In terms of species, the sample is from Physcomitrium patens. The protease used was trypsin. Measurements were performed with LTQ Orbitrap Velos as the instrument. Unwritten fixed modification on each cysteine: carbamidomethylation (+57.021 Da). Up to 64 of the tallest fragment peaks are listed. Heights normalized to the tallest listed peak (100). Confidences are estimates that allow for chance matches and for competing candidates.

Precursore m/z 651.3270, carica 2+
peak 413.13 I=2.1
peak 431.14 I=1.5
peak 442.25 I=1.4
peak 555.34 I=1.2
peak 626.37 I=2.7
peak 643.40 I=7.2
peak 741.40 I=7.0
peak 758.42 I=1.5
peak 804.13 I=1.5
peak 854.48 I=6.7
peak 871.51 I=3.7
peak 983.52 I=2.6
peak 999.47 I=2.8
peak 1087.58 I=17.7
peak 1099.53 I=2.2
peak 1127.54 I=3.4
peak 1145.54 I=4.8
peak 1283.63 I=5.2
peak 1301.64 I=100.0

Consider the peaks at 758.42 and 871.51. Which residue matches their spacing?
The step is 113.09; leucine or isoleucine (L/I) has residue mass 113.08 and matches it.

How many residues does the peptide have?
Number of residues: 11.

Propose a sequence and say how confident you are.
- [Acetyl]-GDSELDAIRQR 0.99

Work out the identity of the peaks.
b4-H2O	413.13
b4	431.14
y3-NH3	442.25
y4-NH3	555.34
y5-NH3	626.37
y5	643.40
y6-NH3	741.40
y6	758.42
y7-NH3	854.48
y7	871.51
y8-NH3	983.52
b9	999.47
y9	1087.58
a10	1099.53
b10	1127.54
p	1301.64

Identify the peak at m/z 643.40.
The peak at m/z 643.40 is y5: the last 5 residues (AIRQR), charge 1+.

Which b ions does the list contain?
b4, b9 and b10.